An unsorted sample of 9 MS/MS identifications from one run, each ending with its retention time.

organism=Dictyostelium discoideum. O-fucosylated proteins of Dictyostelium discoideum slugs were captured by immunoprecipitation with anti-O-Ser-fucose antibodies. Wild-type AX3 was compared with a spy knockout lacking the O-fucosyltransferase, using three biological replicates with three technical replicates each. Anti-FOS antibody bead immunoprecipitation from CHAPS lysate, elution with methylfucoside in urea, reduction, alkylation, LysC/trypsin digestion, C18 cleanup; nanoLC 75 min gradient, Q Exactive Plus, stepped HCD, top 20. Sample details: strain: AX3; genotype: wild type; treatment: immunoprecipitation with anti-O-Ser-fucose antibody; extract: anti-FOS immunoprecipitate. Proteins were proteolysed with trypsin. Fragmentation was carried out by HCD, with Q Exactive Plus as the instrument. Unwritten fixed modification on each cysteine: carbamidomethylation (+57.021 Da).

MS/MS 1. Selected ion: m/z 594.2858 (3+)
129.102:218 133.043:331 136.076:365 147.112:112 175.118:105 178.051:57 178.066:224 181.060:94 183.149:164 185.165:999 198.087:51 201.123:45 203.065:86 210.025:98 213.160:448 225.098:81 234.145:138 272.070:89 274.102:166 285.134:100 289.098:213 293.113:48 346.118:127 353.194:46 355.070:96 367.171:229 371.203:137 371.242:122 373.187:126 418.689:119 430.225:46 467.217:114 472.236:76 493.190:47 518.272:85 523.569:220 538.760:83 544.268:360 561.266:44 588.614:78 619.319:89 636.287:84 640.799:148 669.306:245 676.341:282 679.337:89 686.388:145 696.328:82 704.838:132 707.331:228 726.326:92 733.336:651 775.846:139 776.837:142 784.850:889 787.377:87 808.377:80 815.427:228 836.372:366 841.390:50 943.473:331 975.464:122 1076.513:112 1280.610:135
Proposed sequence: VICQGFTGNQGTFHSK (0.99)
Ion assignments: 185.165: a(2), 784.850: y(14)^2, 213.160: b(2), 133.043: imm C(cam), 676.341: y(6), 523.569: y(14)^3, 129.102: y(1)-H2O, 640.799: y(12)^2, 775.846: y(14)-H2O^2, 234.145: y(2), 371.203: y(3), 1280.610: y(12), 704.838: y(13)^2, 346.118: internal-CQG, 373.187: b(3), 975.464: y(9), 1076.513: y(10), 147.112: y(1), 619.319: y(5), 787.377: y(7)-NH3, 518.272: y(4), 538.760: y(10)^2, 588.614: prec-NH3^3, 841.390: y(15)^2, 493.190: internal-CQGF, 353.194: y(3)-H2O, 561.266: y(15)^3
Eluted at 24.1 min

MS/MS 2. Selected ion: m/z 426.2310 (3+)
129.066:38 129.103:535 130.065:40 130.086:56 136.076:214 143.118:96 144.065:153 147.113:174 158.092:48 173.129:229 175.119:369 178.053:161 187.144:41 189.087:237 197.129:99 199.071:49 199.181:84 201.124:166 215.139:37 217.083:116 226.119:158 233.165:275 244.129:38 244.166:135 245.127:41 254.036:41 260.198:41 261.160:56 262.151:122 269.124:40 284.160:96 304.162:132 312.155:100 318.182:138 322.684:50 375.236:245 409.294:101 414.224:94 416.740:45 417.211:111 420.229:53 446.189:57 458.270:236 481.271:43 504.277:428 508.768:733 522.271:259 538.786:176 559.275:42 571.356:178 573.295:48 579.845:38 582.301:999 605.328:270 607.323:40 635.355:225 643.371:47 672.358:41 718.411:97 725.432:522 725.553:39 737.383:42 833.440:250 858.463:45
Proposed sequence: ISDKDITSLER (0.99)
Ion assignments: 582.301: y(10)^2, 504.277: y(4), 175.119: y(1), 605.328: y(5), 833.440: y(7), 173.129: a(2), 538.786: y(9)^2, 201.124: b(2), 304.162: y(2), 718.411: y(6), 446.189: internal-SDKD, 420.229: prec-H2O^3, 573.295: y(10)-H2O^2, 158.092: y(1)-NH3, 481.271: y(8)^2, 559.275: b(5), 672.358: b(6), 244.129: y(4)-NH3^2
Eluted at 26.5 min

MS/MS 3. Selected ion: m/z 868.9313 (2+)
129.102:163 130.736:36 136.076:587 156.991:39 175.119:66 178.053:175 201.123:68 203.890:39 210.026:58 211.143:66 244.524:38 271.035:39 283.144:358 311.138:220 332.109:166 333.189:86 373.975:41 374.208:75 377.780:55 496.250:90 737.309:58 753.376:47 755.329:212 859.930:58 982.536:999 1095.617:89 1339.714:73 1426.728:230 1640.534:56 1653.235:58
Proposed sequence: FYSEDIPLYLYTGR (0.99)
Ion assignments: 982.536: y(8), 136.076: imm Y, 283.144: a(2), 1426.728: y(12), 311.138: b(2), 755.329: b(6), 332.109: internal-SED, 496.250: y(4), 1095.617: y(9), 333.189: y(3), 374.208: internal-PLY, 1339.714: y(11), 175.119: y(1), 211.143: internal-IP, 859.930: prec-H2O^2, 737.309: b(6)-H2O
Eluted at 48.7 min

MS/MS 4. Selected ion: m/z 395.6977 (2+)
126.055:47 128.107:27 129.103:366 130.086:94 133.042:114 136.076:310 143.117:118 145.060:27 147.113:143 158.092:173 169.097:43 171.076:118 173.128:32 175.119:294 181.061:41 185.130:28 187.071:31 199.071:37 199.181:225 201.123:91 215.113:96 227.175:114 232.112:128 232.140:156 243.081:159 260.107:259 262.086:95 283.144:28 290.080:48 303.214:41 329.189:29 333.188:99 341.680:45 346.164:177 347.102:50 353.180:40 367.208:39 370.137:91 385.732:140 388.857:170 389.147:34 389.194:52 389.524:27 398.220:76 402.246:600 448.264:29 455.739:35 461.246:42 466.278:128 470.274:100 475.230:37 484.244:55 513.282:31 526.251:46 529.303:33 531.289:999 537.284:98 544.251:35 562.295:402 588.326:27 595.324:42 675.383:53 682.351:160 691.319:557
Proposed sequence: VCEGIGR (0.99)
Ion assignments: 531.289: y(5), 402.246: y(4), 691.319: y(6), 175.119: y(1), 260.107: b(2), 346.164: y(6)^2, 158.092: y(1)-NH3, 232.140: y(2), 232.112: a(2), 133.042: imm C(cam), 215.113: y(2)-NH3, 262.086: internal-CE-CO, 347.102: internal-CEG, 290.080: internal-CE, 389.147: b(3), 513.282: y(5)-H2O, 187.071: internal-EG
Eluted at 15.3 min

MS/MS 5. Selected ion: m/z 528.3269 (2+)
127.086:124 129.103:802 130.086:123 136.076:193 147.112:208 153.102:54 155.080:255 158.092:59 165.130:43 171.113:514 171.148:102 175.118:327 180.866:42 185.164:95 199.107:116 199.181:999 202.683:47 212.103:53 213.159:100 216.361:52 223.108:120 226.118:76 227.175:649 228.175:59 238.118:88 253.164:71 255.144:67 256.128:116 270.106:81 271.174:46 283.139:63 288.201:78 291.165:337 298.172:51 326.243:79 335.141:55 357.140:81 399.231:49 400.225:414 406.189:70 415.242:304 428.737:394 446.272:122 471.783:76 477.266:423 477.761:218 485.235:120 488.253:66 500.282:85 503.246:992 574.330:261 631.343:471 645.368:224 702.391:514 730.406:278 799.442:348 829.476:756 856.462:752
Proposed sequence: LIVVKPDGSK (0.99)
Ion assignments: 199.181: a(2), 503.246: y(5), 129.103: y(1)-H2O, 829.476: y(8), 227.175: b(2), 631.343: y(6), 291.165: y(3), 415.242: y(8)^2, 730.406: y(7), 147.112: y(1), 130.086: y(1)-NH3, 446.272: b(9)-H2O^2, 485.235: y(5)-H2O, 213.159: internal-IV, 185.164: internal-IV-CO, 270.106: internal-PDG, 357.140: internal-PDGS, 326.243: b(3), 471.783: y(9)^2, 406.189: y(4)
Apparently also in the isolation window: TPGPGAQSALR (2+), giving 175.118: y(1), 199.107: b(2), 256.128: b(3), 288.201: y(2), 574.330: y(5), 645.368: y(6), 702.391: y(7), 799.442: y(8), 856.462: y(9)
Eluted at 19.8 min

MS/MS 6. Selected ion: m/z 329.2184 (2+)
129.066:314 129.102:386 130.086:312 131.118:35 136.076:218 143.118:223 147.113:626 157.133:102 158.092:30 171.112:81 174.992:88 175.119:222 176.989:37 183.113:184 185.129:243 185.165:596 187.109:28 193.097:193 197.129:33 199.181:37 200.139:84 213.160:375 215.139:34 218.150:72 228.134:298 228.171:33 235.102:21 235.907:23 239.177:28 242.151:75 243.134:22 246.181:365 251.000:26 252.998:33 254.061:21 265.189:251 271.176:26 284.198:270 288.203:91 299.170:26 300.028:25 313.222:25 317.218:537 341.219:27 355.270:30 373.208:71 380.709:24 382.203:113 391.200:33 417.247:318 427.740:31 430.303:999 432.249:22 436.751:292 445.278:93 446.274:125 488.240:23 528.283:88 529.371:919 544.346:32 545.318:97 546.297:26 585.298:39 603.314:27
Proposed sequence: GAVIAVK (0.99)
Ion assignments: 430.303: y(4), 529.371: y(5), 147.113: y(1), 185.165: internal-VI-CO, 317.218: y(3), 129.102: y(1)-H2O, 213.160: internal-VI, 246.181: y(2), 129.066: b(2), 130.086: y(1)-NH3, 228.134: b(3), 284.198: internal-AVI, 265.189: y(5)^2, 185.129: internal-IA, 143.118: internal-AV-CO, 157.133: internal-IA-CO, 200.139: a(3), 171.112: internal-AV, 228.171: y(2)-H2O, 341.219: b(4), 313.222: a(4)
Eluted at 18.6 min

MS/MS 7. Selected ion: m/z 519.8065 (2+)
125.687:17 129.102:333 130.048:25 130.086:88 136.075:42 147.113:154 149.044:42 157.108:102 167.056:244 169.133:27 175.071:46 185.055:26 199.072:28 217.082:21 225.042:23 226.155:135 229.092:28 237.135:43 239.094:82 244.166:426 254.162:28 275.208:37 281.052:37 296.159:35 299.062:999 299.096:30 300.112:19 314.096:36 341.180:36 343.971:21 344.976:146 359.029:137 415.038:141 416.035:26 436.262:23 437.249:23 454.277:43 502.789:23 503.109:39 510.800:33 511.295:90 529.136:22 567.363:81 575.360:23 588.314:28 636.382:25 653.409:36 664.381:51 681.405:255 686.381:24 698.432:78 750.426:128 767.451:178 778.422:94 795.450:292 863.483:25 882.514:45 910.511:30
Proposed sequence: RPVTLNNPK (0.99)
Ion assignments: 244.166: y(2), 129.102: y(1)-H2O, 795.450: b(7), 681.405: b(6), 767.451: a(7), 147.113: y(1), 226.155: y(2)-H2O, 778.422: b(7)-NH3, 511.295: prec-NH3^2, 130.086: y(1)-NH3, 567.363: b(5), 664.381: b(6)-NH3, 237.135: b(2)-NH3, 454.277: b(4), 341.180: y(3)-NH3, 653.409: a(6), 510.800: prec-H2O^2, 254.162: b(2), 686.381: y(6), 437.249: b(4)-NH3
Eluted at 13.4 min

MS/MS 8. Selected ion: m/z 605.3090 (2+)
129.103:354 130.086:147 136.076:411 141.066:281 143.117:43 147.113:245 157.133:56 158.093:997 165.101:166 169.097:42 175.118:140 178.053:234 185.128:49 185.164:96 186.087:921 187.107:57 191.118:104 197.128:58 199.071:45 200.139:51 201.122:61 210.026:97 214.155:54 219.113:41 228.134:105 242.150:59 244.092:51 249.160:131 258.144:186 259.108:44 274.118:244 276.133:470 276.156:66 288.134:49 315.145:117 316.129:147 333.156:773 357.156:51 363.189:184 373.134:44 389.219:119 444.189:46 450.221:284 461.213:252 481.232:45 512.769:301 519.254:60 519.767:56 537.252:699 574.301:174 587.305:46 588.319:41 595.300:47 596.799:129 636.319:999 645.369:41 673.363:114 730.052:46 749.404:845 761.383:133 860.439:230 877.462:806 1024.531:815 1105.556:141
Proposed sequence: NAFQIVSSSEK (0.99)
Ion assignments: 636.319: y(6), 158.093: a(2), 186.087: b(2), 749.404: y(7), 1024.531: y(9), 877.462: y(8), 333.156: b(3), 537.252: y(5), 276.133: internal-FQ, 129.103: y(1)-H2O, 512.769: y(9)^2, 450.221: y(4), 461.213: b(4), 147.113: y(1), 860.439: y(8)-NH3, 258.144: y(2)-H2O, 363.189: y(3), 574.301: b(5), 316.129: b(3)-NH3, 130.086: y(1)-NH3, 596.799: prec-NH3^2, 389.219: internal-FQI, 315.145: b(3)-H2O, 673.363: b(6), 191.118: internal-AF-CO, 276.156: y(2), 242.150: internal-QI, 187.107: internal-VS, 214.155: internal-QI-CO, 444.189: b(4)-NH3, 169.097: internal-VS-H2O, 219.113: internal-AF, 645.369: a(6)
Eluted at 28.6 min

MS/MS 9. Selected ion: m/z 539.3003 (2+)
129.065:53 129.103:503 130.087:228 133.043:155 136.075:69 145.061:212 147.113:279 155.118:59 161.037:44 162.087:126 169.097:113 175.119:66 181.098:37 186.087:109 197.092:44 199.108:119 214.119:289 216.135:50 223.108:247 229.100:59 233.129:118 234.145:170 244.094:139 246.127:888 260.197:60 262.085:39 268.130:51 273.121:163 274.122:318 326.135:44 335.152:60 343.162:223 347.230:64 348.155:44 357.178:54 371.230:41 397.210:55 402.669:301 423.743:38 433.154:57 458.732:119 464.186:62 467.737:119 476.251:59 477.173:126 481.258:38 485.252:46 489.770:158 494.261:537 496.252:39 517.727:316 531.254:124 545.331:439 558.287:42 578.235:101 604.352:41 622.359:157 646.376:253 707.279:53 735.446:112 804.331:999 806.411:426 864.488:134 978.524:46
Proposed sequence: VNEIKPYSK (0.99)
Ion assignments: 494.261: y(4), 129.103: y(1)-H2O, 214.119: b(2), 147.113: y(1), 130.087: y(1)-NH3, 343.162: b(3), 234.145: y(2), 489.770: y(8)^2, 622.359: y(5), 864.488: y(7), 735.446: y(6), 136.075: imm Y, 476.251: y(4)-H2O, 397.210: y(3), 357.178: internal-NEI, 216.135: y(2)-H2O, 978.524: y(8), 348.155: internal-PYS, 326.135: b(3)-NH3, 197.092: b(2)-NH3, 371.230: internal-EIK, 604.352: y(5)-H2O, 423.743: y(7)-H2O^2, 481.258: y(8)-NH3^2
Eluted at 15.7 min